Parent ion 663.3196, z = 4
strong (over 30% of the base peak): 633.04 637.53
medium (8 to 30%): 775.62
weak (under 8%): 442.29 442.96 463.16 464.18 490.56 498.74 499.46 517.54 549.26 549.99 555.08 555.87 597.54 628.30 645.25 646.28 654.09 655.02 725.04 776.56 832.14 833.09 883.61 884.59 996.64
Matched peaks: no assignments
Call: YIHLNELLTND(cam)ESAFENLMGNR
P(correct): 15%
Other candidates: YIHLNELLTNDE(cam)SAFENLMGNR, probability 15%
Same sequence; the site is what is uncertain.
Measured neutral mass: 2649.249 Da

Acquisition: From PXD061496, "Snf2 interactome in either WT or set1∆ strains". Material from Saccharomyces cerevisiae was analysed. Sample conditions: material: Snf2-GFP affinity purification; extract: GFP nanobody pull-down, in-gel trypsin digest. Protease: trypsin. The peptides were measured on Orbitrap Fusion. Fragments were measured at unit resolution, so match them within 0.5 m/z.